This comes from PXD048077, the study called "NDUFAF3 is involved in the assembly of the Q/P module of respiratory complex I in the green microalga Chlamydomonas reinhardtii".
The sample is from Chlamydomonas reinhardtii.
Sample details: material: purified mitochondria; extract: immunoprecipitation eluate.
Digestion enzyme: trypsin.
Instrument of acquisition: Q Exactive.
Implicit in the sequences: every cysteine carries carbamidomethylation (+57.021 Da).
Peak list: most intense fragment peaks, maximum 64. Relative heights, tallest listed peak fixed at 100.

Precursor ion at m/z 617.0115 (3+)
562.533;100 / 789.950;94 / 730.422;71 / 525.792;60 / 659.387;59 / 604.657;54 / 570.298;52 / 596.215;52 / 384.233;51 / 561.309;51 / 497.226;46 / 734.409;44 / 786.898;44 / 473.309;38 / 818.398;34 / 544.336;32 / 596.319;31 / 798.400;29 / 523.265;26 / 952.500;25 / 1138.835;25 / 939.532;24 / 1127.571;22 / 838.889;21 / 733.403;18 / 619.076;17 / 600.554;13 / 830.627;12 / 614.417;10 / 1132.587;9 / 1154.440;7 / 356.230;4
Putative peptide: AAQIPIKDDPAANAAALAK (prob. 90%)
Mods: none | Theoretical neutral mass: 1848.0105 Da | Bonds covered: 7 of 18 | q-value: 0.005 | Protein: Malate synthase (MS1, Q6X898) | Protein positions: 332-350 | Taxon: Chlamydomonas reinhardtii | Order taken from the database: A1-Q3, P5-K7, P10-A12, A15-K19
Ions assigned:
| m/z | ion |
|---|---|
| 473.31 | y5 |
| 544.34 | y6 |
| 596.32 | b12^2 |
| 733.40 | y15^2 |
| 789.95 | y16^2 |
| 952.50 | b9 |
| 1127.57 | y12 |